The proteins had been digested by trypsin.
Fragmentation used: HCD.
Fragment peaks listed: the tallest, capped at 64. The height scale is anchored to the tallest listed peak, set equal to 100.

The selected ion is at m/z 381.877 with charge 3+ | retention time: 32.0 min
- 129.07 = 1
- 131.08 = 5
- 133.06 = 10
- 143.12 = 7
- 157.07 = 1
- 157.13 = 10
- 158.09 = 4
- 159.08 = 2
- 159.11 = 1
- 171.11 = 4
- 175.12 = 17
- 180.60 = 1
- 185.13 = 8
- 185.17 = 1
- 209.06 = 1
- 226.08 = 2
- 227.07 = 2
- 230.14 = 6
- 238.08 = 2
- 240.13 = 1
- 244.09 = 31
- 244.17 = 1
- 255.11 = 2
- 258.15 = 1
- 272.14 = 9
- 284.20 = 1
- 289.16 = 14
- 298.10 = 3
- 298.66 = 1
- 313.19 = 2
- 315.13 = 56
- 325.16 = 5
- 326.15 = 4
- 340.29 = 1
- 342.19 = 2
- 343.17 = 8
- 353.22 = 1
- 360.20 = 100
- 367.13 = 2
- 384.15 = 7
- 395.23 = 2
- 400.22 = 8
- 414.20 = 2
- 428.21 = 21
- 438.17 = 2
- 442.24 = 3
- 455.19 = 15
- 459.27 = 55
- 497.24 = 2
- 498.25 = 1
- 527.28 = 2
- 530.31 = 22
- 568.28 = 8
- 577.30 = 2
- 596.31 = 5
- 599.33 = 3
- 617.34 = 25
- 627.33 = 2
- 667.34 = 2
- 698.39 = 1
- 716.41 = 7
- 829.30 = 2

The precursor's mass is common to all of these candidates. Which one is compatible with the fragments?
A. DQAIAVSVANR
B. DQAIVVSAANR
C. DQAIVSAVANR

Option: C; peptide: DQAIVSAVANR. Per candidate, the matched b and y ions number 10 for A, 10 for B and 13 for C.

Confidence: secure, 99%
Peak labels: 131.08 = int SA-28 | 143.12 = int AV-28 | 157.13 = int AI-28 | 158.09 = y1-17 | 159.08 = int SA | 171.11 = int AV | 175.12 = y1 | 180.60 = y3^2+ | 185.13 = int AI | 226.08 = b2-18 | 227.07 = b2-17 | 230.14 = y4^2+ | 240.13 = int VSA-18 | 244.09 = b2 | 258.15 = int VSA | 272.14 = y2-17 | 284.20 = int AIV | 289.16 = y2 | 298.10 = b3-17 | 313.19 = int QAI | 315.13 = b3 | 342.19 = y3-18 | 343.17 = y3-17 | 360.20 = y3 | 428.21 = b4 | 442.24 = y4-17 | 459.27 = y4 | 527.28 = b5 | 530.31 = y5 | 596.31 = b6-18 | 599.33 = y6-18 | 617.34 = y6 | 667.34 = b7-18 | 716.41 = y7